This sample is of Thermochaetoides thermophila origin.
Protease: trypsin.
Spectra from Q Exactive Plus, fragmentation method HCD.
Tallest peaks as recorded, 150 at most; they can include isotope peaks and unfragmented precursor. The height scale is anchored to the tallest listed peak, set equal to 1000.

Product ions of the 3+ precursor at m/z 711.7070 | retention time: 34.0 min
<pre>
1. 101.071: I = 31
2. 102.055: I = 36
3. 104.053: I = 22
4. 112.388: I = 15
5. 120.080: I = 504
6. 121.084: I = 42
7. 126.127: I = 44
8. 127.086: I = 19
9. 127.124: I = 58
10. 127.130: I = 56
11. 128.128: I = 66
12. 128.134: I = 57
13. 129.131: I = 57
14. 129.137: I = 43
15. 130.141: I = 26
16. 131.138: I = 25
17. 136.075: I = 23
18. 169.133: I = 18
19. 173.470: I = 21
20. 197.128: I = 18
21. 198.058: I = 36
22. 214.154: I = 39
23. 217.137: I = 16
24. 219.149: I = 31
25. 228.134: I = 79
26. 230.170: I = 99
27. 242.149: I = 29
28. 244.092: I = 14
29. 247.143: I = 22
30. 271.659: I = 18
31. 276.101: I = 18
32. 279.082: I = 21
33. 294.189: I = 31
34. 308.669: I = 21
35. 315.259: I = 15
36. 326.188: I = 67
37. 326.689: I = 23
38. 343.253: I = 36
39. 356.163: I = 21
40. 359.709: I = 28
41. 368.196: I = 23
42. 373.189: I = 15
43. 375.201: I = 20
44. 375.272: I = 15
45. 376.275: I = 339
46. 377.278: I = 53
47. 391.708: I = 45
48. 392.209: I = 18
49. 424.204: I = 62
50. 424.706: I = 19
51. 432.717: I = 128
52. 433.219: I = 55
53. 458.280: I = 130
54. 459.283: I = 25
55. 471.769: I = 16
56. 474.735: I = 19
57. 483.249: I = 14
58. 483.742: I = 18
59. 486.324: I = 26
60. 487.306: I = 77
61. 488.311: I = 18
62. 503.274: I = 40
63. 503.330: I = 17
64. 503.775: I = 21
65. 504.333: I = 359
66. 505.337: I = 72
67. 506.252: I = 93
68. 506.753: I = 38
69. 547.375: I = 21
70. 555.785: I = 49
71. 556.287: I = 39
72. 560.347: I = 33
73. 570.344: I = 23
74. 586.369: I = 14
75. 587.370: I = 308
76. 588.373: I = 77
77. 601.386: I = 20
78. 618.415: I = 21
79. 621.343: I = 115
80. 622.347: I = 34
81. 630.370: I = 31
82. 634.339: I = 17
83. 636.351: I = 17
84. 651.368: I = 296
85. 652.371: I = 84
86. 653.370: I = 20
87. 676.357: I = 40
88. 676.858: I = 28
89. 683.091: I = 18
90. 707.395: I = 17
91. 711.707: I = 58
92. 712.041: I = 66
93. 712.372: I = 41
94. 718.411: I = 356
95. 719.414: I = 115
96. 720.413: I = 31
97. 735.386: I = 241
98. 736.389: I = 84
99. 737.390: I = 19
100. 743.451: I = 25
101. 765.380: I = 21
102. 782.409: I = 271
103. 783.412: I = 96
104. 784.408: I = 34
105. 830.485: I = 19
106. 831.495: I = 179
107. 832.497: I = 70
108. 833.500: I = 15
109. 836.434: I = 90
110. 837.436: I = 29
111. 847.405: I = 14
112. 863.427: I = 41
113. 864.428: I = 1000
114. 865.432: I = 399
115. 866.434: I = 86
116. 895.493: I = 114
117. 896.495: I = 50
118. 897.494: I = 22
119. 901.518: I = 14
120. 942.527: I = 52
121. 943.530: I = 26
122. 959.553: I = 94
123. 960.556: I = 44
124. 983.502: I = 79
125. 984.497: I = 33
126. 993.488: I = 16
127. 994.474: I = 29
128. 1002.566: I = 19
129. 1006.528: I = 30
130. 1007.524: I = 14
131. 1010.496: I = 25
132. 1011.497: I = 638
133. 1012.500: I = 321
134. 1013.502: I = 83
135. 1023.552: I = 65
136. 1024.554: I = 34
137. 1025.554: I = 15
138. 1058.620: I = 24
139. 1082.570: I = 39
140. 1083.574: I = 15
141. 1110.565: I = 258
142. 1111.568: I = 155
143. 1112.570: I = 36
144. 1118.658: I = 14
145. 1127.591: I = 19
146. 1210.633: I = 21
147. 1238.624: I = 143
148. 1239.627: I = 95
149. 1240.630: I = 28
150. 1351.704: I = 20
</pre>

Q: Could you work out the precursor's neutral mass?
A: 2132.099 Da, obtained as 3 × (m/z − 1.00728).

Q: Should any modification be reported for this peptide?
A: Yes. To be listed: a TMT 6/10/11-plex tag on the N-terminus, oxidation on M11 and a TMT 6/10/11-plex tag on K13.

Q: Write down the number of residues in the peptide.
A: It contains 13 residues.

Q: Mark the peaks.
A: 376.275 y1 +K(+229.16), 504.333 y2 +Q, 651.368 y3 +M(+15.99), 326.188 y3^2+, 782.409 y4 +M, 391.708 y4^2+, 895.493 y5 +L, 1023.552 y6 +Q, 343.253 b1 +(+229.16)-I, 458.280 b2 +D, 621.343 b3 +Y, 735.386 b4 +N, 864.428 b5 +E, 1011.497 b6 +F, 1110.565 b7 +V, 1238.624 b8 +Q, 1351.704 b9 +L, 486.324 y2-18, 487.306 y2-17, 587.370 y3-64, 634.339 y3-17, 294.189 y3-64^2+, 718.411 y4-64, 765.380 y4-17, 359.709 y4-64^2+, 831.495 y5-64, 959.553 y6-64, 1006.528 y6-17, 1058.620 y7-64, 847.405 b5-17, 993.488 b6-18, 994.474 b6-17, 315.259 a1, 707.395 a4, 836.434 a5, 983.502 a6, 1082.570 a7, 1210.633 a8, 711.707 precursor^3+, 214.154 int(QL-28), 219.149 int(FV-28), 228.134 int(VQ), 242.149 int(QL), 244.092 int(NE), 247.143 int(FV), 276.101 int(M(+15.99)Q), 279.082 int(MM(+15.99)), 373.189 int(QLM), 375.201 int(FVQ), 101.071 imm(Q), 102.055 imm(E), 104.053 imm(M), 120.080 imm(F), 136.075 imm(Y), 230.170 tag ion, 126.127 reporter, 127.124 reporter, 127.130 reporter, 128.128 reporter, 128.134 reporter, 129.131 reporter, 129.137 reporter, 130.141 reporter, 131.138 reporter, 121.084 imm(F) 13C, 326.689 y3^2+ 13C, 377.278 y1 13C, 392.209 y4^2+ 13C, 459.283 b2 13C, 488.311 y2-17 13C, 505.337 y2 13C, 588.373 y3-64 13C, 622.347 b3 13C, 652.371 y3 13C, 653.370 y3 13C2, 712.041 precursor^3+ 13C, 712.372 precursor^3+ 13C2, 719.414 y4-64 13C, 720.413 y4-64 13C2, 736.389 b4 13C, 737.390 b4 13C2, 783.412 y4 13C, 784.408 y4 13C2, 832.497 y5-64 13C, 833.500 y5-64 13C2, 837.436 a5 13C, 865.432 b5 13C, 866.434 b5 13C2, 896.495 y5 13C, 897.494 y5 13C2, 960.556 y6-64 13C, 984.497 a6 13C, 1007.524 y6-17 13C, 1012.500 b6 13C, 1013.502 b6 13C2, 1024.554 y6 13C, 1025.554 y6 13C2, 1083.574 a7 13C, 1111.568 b7 13C, 1112.570 b7 13C2, 1239.627 b8 13C, 1240.630 b8 13C2

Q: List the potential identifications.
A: (+229.16)-IDYNEFVQLMM(+15.99)QK(+229.16)
Confidence: 0.99

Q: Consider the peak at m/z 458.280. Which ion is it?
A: Ion b2 is the peak at m/z 458.280: the first 2 residues (ID), charge 1+.

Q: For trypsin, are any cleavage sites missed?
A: No missed cleavages.

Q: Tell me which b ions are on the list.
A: b1, b2, b3, b4, b5, b6, b7, b8 and b9.